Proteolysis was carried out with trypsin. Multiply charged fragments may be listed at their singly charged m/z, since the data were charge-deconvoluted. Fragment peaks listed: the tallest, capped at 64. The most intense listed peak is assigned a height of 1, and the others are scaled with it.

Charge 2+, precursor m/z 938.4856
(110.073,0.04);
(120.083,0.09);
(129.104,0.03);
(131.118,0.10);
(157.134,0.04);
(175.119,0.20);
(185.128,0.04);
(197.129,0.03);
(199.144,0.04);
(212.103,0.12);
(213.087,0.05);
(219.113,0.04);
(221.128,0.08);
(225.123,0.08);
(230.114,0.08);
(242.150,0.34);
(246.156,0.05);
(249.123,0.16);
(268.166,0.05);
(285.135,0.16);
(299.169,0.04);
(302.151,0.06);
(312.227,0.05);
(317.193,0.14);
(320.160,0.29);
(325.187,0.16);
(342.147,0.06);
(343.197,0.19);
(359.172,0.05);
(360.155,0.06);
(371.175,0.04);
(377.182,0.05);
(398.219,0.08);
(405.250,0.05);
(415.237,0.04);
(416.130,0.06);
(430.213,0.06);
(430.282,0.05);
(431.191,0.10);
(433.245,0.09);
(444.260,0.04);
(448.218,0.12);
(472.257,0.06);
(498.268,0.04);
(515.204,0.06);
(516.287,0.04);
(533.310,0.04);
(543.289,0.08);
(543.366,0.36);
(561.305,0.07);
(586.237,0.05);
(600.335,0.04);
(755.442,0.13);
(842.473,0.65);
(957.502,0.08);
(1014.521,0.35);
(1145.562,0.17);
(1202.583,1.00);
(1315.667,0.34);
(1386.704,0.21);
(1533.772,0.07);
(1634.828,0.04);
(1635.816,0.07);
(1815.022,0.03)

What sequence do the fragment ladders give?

Precursor m/z 938.4856, charge 2+, neutral mass 1874.957 Da.

Take water plus a proton (19.018) as the start and read the y series from the C-terminus:
y1 175.119: +156.101 = R
y2 246.156: +71.037 = A
y3 317.193: +71.037 = A
y4 430.282: +113.089 = L/I
y5 543.366: +113.084 = L/I
y7 755.442: +212.076 = a gap consistent with D + P
y8 842.473: +87.031 = S
y9 957.502: +115.029 = D
y10 1014.521: +57.019 = G
y11 1145.562: +131.041 = M
y12 1202.583: +57.021 = G
y13 1315.667: +113.084 = L/I
y14 1386.704: +71.037 = A
y15 1533.772: +147.068 = F
y16 1634.828: +101.056 = T
Subtract the last y ion from the whole peptide (MH+): 241.14 = a gap consistent with L/I + Q

In the b series, reading runs from the N-terminus and begins at a proton (1.007):
b2 242.150: +241.143 = a gap consistent with L/I + Q
b3 343.197: +101.047 = T
b5 561.305: +218.108 = a gap consistent with A + F

Putting the steps together: {241.143}TFALGMGDS{212.076}LLAAR. This is not a full sequence. Read L as L or I.

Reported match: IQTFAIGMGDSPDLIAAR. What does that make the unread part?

241.143 = IQ (calculated 241.143)
212.076 = PD (calculated 212.080)
Peptide mass: 1874.956 Da (calculated).

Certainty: 99%
Identified fragments: 120.08: immonium F | 157.13: internal AI-CO | 175.12: y1 | 185.13: internal AI | 212.10: internal QT-H2O | 213.09: internal PD | 219.11: internal FA | 221.13: internal TF-CO | 225.12: b2-NH3 | 230.11: internal QT | 242.15: b2 | 246.16: y2 | 249.12: internal TF | 302.15: internal IGM | 317.19: y3 | 320.16: internal TFA | 325.19: b3-H2O | 343.20: b3 | 359.17: internal QTF-H2O | 377.18: internal QTF | 430.28: y4 | 433.25: internal TFAI | 448.22: internal QTFA | 472.26: b4-H2O | 533.31: a5 | 543.29: b5-H2O | 543.37: y5 | 561.31: b5 | 755.44: y7 | 842.47: y8 | 957.50: y9 | 1014.52: y10 | 1145.56: y11 | 1202.58: y12 | 1315.67: y13 | 1386.70: y14 | 1533.77: y15 | 1634.83: y16